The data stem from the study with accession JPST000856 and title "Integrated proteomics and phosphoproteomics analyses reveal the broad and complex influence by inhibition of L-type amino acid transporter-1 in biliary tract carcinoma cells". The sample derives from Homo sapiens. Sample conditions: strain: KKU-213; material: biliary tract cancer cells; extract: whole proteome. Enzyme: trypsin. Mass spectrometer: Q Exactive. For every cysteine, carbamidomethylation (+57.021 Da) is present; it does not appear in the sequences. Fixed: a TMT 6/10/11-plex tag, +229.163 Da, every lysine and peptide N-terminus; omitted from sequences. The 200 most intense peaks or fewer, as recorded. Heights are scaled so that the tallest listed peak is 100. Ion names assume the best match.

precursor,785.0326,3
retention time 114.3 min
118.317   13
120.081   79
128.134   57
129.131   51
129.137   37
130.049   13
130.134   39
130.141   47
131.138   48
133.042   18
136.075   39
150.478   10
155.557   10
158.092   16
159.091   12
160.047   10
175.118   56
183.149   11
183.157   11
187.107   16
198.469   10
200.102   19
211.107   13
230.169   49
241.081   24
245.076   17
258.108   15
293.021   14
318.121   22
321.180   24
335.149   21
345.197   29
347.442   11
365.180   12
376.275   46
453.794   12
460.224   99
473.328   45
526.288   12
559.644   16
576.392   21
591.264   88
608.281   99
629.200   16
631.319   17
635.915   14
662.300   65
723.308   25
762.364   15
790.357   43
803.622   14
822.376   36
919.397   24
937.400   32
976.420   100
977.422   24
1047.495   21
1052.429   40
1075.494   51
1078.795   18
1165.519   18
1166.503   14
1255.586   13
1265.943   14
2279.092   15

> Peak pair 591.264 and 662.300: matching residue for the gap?
The residue matching the gap of 71.036 is alanine (A), residue mass 71.037.

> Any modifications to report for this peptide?
Yes. On the peptide: deamidation on N2.

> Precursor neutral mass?
Computed: 2352.076 Da. Method: (m/z − 1.00728) × 3.

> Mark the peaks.
128.134: reporter ion, 129.131: reporter ion, 129.137: reporter ion, 130.134: reporter ion, 130.141: reporter ion, 131.138: reporter ion, 133.042: immonium C(cam), 158.092: y1-NH3, 175.118: y1, 187.107: int SV, 200.102: int AQ, 230.169: intact tag, 258.108: int QE, 318.121: y2-NH3, 335.149: y2, 345.197: b1, 460.224: b2, 591.264: b3, 608.281: y5, 662.300: b4, 723.308: y6, 762.364: a5, 790.357: b5, 822.376: y7, 919.397: b6, 937.400: y8, 976.420: b7, 977.422: b7 isotope, 1047.495: a8, 1052.429: y9, 1075.494: b8, 1165.519: y10

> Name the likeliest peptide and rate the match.
DN(+0.98)MAQEGVILDDVDSSVCR, high

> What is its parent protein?
N-terminal Xaa-Pro-Lys N-methyltransferase 1 (NTMT1, Q9BV86), residues 167 to 185.

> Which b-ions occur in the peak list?
b1, b2, b3, b4, b5, b6, b7 and b8.

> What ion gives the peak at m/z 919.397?
m/z 919.397 = b6; the first 6 residues (DNMAQE), charge 1+.